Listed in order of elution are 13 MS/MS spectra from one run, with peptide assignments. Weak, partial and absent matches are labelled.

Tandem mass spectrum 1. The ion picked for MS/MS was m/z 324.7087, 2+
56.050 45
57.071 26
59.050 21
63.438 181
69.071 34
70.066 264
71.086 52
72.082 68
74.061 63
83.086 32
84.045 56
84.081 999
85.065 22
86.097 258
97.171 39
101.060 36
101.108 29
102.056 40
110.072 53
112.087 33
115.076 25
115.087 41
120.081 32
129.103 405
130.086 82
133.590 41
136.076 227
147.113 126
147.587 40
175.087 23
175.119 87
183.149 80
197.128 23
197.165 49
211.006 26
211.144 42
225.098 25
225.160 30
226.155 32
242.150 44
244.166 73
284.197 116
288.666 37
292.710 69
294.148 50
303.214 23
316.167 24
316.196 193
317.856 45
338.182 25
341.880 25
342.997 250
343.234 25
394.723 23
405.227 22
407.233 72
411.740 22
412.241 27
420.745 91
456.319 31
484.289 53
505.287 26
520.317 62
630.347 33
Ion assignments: nothing assigned
Peptide call: not identified

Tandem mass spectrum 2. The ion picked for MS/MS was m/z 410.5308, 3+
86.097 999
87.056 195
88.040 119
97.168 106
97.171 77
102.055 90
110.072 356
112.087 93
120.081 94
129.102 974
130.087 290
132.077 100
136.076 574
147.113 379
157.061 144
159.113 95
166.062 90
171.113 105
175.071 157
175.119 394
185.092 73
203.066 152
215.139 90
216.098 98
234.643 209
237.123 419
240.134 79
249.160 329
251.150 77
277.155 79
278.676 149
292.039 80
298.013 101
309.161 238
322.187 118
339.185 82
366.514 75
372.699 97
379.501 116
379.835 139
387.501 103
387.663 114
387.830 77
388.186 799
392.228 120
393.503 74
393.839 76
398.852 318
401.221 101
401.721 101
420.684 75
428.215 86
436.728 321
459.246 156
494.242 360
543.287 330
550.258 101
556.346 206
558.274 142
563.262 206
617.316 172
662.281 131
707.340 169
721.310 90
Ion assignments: 87.056 is a1, 88.040 is imm. D, 102.055 is imm. E, 110.072 is imm. H, 112.087 is imm. R-17, 120.081 is imm. F, 175.119 is y1, 234.643 is y3^2+, 372.699 is y5^2+, 428.215 is y6-17^2+, 436.728 is y6^2+, 494.242 is y7^2+, 558.274 is y8^2+
Peptide call: NQDQFEHRR
Est. probability: 90%
Lower-ranked matches: -
Modifications: none
Stretches of unproven order: F5-E6, H7-R8

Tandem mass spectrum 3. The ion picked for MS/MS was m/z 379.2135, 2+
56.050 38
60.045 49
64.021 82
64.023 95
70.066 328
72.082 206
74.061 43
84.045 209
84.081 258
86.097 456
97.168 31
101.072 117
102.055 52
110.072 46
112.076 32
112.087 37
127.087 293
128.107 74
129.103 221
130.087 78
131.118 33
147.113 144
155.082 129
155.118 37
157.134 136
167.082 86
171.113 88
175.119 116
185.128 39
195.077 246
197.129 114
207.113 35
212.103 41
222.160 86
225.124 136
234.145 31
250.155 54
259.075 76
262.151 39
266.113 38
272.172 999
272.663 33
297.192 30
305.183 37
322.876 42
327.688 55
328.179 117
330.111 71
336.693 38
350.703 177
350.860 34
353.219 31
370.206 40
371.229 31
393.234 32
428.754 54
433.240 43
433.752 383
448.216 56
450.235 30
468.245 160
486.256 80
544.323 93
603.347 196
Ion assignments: 60.045 is imm. S, 70.066 is imm. P, 84.045 is imm. Q-17, 84.081 is imm. K-17, 86.097 is imm. L/I, 101.072 is imm. Q, 127.087 is a2, 129.103 is y1-18, 130.087 is y1-17, 147.113 is y1, 155.082 is b2, 212.103 is b3, 234.145 is y2, 305.183 is y3, 350.703 is y7^2+, 370.206 is p-18^2+, 433.240 is y4, 603.347 is y6
Peptide call: GPGIQASK
Est. probability: 95%
Lower-ranked matches: -
Modifications: none
Stretches of unproven order: none

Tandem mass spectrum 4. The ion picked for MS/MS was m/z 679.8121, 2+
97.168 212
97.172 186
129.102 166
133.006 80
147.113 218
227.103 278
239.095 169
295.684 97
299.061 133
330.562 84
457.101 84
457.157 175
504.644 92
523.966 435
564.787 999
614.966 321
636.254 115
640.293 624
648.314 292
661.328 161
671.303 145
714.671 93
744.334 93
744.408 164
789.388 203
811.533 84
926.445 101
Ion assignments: 129.102 is y1-18, 147.113 is y1, 457.157 is b4, 564.787 is y9^2+, 661.328 is y5, 671.303 is p-17^2+, 789.388 is y6
Peptide call: DDPELQDENRK
Est. probability: 90%
Lower-ranked matches: -
Modifications: none
Stretches of unproven order: P3-E4, D7-R10

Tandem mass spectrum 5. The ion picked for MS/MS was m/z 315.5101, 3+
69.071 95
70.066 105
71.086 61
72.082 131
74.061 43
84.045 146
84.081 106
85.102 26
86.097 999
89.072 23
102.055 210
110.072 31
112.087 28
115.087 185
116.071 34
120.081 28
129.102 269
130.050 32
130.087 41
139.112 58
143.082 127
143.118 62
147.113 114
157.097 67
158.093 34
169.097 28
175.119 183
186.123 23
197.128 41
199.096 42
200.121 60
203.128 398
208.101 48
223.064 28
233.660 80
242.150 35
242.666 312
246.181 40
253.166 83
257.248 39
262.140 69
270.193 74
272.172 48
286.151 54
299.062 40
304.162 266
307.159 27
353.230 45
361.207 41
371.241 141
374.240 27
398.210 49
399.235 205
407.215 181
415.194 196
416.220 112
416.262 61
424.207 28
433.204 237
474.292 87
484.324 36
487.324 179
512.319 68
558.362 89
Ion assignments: 84.045 is imm. E-18, 86.097 is imm. L/I, 102.055 is imm. E, 112.087 is imm. R-17, 158.093 is y1-17, 175.119 is y1, 200.121 is b3^2+, 208.101 is y3-18^2+, 253.166 is b2-17, 270.193 is b2, 286.151 is y2-18, 304.162 is y2, 371.241 is a3, 399.235 is b3, 407.215 is y6-18^2+, 415.194 is y3-18, 416.220 is y6^2+, 433.204 is y3, 484.324 is a4, 512.319 is b4
Peptide call: LREIEER
Est. probability: 95%
Lower-ranked matches: -
Modifications: none
Stretches of unproven order: none

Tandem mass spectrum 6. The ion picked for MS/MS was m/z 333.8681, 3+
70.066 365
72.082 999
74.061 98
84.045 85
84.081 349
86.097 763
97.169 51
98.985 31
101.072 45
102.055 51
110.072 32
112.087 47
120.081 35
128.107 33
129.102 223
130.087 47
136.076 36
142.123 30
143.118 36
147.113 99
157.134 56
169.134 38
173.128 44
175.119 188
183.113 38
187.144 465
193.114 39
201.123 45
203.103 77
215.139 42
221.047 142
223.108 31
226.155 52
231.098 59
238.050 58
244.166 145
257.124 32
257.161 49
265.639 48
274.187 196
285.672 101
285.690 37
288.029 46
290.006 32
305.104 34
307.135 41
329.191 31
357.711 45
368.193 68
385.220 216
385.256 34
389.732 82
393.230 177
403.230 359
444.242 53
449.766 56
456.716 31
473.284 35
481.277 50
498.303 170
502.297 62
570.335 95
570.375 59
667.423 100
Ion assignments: 70.066 is imm. P, 74.061 is y1^2+, 84.081 is imm. K-17, 86.097 is imm. L/I, 129.102 is y1-18, 130.087 is y1-17, 147.113 is y1, 187.144 is a2, 215.139 is b2, 226.155 is y2-18, 244.166 is y2, 357.711 is y6^2+, 393.230 is y7^2+
Peptide call: TIADKNIPK
Est. probability: 45%
Lower-ranked matches: KQQLVEVR (confidence 30%)

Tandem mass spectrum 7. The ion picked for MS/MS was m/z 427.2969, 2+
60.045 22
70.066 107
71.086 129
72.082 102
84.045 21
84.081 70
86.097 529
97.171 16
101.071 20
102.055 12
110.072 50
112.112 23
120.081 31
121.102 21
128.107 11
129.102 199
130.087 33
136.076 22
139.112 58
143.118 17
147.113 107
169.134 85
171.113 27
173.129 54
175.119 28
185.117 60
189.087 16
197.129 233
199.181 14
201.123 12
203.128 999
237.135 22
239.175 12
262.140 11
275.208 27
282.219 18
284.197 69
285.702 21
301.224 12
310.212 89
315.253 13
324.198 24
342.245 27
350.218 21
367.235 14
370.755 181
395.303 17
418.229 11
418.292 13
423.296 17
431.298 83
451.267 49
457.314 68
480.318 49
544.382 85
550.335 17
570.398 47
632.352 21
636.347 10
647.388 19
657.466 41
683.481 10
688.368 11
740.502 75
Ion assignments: nothing assigned
Peptide call: unknown
Some peaks fit a peptide that may have been co-isolated: LVHPGQPVYLR (3+), giving 175.119 is y1, 350.218 is b3, 451.267 is y3, 550.335 is y4, 632.352 is b6, 647.388 is y5

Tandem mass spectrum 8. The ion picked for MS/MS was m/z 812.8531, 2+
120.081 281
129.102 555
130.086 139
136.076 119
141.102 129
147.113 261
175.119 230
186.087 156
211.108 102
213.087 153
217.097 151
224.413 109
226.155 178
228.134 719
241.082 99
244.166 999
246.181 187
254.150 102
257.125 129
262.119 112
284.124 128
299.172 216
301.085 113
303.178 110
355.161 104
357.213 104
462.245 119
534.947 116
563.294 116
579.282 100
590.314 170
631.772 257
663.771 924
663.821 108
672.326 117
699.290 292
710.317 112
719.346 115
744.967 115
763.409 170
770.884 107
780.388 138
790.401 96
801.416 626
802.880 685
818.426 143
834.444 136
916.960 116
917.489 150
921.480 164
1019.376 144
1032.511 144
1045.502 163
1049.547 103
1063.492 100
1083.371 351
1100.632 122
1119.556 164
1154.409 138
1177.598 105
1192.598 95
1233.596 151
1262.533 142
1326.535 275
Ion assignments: 120.081 is imm. F, 129.102 is y1-18, 130.086 is y1-17, 147.113 is y1, 211.108 is b2-17, 226.155 is y2-18, 228.134 is b2, 244.166 is y2, 284.124 is PAD internal, 299.172 is b3, 355.161 is APAD internal, 631.772 is y12-64^2+, 663.771 is y12^2+, 699.290 is y13^2+, 710.317 is y6, 1262.533 is y12-64, 1326.535 is y12
Peptide call: INAPADAM(+15.99)DGM(+15.99)FDPK
Est. probability: 80%
Lower-ranked matches: -
Further peaks fit a co-eluting peptide: FNQNSDVDINTEVK (2+), giving 246.181 is y2, 262.119 is b2, 590.314 is y5, 818.426 is y7, 917.489 is y8, 1119.556 is y10, 1233.596 is y11

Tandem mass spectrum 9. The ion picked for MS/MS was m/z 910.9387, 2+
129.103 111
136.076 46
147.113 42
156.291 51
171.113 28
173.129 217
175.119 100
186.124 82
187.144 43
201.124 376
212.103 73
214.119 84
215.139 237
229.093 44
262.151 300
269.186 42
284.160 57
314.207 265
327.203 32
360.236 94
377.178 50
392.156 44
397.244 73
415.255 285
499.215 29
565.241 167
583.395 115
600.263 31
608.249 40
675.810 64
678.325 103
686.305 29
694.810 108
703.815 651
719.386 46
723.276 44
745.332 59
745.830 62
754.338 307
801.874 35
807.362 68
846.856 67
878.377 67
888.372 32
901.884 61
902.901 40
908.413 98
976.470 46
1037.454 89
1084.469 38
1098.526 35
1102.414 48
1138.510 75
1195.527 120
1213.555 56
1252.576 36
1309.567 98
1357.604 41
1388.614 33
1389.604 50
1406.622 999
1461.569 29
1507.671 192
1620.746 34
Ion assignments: nothing assigned
Peptide call: unassigned

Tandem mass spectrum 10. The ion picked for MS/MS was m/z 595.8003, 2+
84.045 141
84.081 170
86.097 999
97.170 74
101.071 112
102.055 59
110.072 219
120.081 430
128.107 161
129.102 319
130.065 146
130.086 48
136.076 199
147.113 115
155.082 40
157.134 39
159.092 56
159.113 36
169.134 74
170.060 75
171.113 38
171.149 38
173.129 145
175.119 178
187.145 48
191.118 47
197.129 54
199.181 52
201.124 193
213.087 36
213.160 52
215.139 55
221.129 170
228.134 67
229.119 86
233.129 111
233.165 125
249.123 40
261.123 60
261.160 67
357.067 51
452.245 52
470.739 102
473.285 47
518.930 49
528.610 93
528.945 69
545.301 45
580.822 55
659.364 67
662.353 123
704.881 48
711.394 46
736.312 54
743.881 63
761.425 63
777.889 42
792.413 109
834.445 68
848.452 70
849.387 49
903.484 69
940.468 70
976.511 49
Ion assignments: 86.097 is imm. L/I, 175.119 is y1, 201.124 is a2, 229.119 is b2, 736.312 is y5, 849.387 is y6
Peptide call: DIIIM(+15.99)SC(+125.05)VR
Est. probability: 45%
Lower-ranked matches: ATDPFWGLQR (confidence 15%)

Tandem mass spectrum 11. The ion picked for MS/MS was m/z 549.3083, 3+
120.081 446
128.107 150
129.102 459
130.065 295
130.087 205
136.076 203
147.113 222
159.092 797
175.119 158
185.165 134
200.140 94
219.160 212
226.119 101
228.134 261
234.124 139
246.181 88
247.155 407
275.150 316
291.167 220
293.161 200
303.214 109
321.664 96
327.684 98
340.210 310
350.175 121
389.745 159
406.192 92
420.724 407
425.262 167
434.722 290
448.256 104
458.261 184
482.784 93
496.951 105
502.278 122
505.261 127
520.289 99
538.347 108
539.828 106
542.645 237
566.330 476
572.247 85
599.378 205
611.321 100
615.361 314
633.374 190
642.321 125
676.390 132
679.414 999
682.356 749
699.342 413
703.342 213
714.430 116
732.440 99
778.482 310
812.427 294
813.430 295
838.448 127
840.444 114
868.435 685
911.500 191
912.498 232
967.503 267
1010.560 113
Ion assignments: nothing assigned
Peptide call: no confident match

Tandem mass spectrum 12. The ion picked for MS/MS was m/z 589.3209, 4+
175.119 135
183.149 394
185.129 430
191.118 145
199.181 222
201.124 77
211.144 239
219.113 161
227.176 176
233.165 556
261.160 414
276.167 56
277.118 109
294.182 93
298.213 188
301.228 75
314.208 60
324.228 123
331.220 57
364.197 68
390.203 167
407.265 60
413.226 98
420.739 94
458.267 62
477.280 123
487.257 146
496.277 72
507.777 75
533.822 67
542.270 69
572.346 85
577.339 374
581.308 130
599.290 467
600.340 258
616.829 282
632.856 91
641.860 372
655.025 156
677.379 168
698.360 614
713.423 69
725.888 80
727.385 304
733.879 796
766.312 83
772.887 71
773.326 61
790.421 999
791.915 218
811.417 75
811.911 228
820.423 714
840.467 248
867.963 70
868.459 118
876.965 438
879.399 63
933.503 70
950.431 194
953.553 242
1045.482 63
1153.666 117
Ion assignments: nothing assigned
Peptide call: none found

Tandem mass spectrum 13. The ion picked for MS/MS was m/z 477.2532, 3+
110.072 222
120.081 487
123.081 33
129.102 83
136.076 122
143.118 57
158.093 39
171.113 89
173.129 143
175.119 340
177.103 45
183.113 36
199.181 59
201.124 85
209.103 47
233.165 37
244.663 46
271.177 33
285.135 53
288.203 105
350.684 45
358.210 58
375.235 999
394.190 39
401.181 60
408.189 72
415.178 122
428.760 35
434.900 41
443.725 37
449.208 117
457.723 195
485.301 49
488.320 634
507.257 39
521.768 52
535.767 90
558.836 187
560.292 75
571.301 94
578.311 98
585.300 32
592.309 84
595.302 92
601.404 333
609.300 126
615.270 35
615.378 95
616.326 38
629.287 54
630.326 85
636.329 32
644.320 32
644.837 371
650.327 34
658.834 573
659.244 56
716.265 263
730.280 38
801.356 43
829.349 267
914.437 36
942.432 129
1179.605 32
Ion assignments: nothing assigned
Peptide call: none found

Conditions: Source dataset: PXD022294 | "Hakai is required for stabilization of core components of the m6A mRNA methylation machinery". Species of origin: Drosophila melanogaster. Conditions of this sample: strain: S2R+; material: cells; genotype: control knockdown (lacZ dsRNA). Cleaved with trypsin. Instrument = Q Exactive Plus; fragmentation = HCD.